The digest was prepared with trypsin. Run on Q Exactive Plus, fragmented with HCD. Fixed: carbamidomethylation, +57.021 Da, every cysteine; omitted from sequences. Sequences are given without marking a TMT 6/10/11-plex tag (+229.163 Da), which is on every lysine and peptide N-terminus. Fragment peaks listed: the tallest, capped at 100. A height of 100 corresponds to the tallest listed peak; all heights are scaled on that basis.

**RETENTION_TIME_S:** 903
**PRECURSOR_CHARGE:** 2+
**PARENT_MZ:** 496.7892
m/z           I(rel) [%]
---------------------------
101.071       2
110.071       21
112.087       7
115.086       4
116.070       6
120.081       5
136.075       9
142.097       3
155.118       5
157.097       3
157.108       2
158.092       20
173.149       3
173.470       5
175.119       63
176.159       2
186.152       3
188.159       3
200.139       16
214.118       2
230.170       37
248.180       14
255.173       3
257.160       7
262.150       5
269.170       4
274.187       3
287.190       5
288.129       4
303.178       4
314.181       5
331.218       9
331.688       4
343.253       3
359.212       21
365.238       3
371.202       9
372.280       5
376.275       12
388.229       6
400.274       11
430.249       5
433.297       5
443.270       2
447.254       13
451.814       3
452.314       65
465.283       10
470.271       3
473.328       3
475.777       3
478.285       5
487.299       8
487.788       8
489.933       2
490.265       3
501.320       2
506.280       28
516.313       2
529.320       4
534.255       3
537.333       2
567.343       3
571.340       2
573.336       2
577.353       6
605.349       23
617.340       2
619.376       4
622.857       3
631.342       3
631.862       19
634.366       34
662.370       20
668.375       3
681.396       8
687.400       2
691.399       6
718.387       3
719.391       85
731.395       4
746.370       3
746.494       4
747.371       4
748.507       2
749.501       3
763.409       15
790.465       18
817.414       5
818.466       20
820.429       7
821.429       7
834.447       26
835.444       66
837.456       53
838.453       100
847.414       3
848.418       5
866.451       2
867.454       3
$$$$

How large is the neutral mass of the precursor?
It is 991.564 Da, since (m/z − 1.00728) × 2 gives that value.

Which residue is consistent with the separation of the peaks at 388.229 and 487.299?
Between the peaks lies a gap of 99.070, matching valine (V), for which the residue mass is 99.068.

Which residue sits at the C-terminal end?
Arginine (R)

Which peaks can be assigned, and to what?
175.119 y1 +R, 274.187 y2 +V, 388.229 y4 +GG, 487.299 y5 +V, 634.366 y6 +F, 359.212 b1 +E, 506.280 b2 +F, 605.349 b3 +V, 662.370 b4 +G, 719.391 b5 +G, 818.466 b6 +V, 157.108 y1-H2O, 158.092 y1-NH3, 257.160 y2-NH3, 314.181 y3-NH3, 371.202 y4-NH3, 470.271 y5-NH3, 617.340 y6-NH3, 331.218 a1, 478.285 a2, 577.353 a3, 691.399 a5, 790.465 a6, 487.788 parent-H2O++, 214.118 internal VGG, 112.087 imm(R-NH3), 120.081 imm(F), 230.170 tag ion

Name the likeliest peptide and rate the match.
EFVGGVR, probability 0.99

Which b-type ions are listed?
b1, b2, b3, b4, b5 and b6.

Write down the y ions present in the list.
y1, y2, y4, y5 and y6.